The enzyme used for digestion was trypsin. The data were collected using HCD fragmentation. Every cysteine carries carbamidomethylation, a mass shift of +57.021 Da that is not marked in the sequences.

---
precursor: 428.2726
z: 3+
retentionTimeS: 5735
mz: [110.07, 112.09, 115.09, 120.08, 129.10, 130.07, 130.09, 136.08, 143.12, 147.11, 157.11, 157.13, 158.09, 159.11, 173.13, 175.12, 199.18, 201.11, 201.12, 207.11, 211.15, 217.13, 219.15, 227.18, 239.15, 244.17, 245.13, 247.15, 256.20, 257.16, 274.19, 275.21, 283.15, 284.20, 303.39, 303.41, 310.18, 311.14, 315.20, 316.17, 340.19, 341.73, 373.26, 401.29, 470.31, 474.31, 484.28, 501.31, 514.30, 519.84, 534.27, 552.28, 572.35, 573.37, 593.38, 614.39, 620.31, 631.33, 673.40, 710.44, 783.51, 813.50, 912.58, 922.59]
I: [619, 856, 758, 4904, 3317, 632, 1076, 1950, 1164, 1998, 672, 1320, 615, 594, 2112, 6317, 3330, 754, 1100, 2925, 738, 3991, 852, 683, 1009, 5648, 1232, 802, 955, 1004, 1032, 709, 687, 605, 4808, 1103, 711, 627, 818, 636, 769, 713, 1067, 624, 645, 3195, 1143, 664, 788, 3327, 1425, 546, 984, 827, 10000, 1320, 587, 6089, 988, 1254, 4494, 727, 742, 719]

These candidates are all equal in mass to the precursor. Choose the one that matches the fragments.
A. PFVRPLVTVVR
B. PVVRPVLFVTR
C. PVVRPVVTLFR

Best fit: A
The b and y ion matches total 11 for A, 2 for B and 2 for C.

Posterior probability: 99%
What each peak is: y1+ = 175.12, y2+ = 274.19, y3+ = 373.26, y4+ = 474.31, y5+ = 573.37, y7+ = 783.51, y8++ = 470.31, y9++ = 519.84, y10++ = 593.38, b2+ = 245.13, b6+ = 710.44, y1-H2O+ = 157.11, y1-NH3+ = 158.09, y2-NH3+ = 257.16, y8-NH3+ = 922.59, a2+ = 217.13, int(VT-CO) = 173.13, int(VT) = 201.12, int(PL) = 211.15, int(FV-CO) = 219.15, int(FV) = 247.15, Imm-R-NH3 = 112.09, Imm-F = 120.08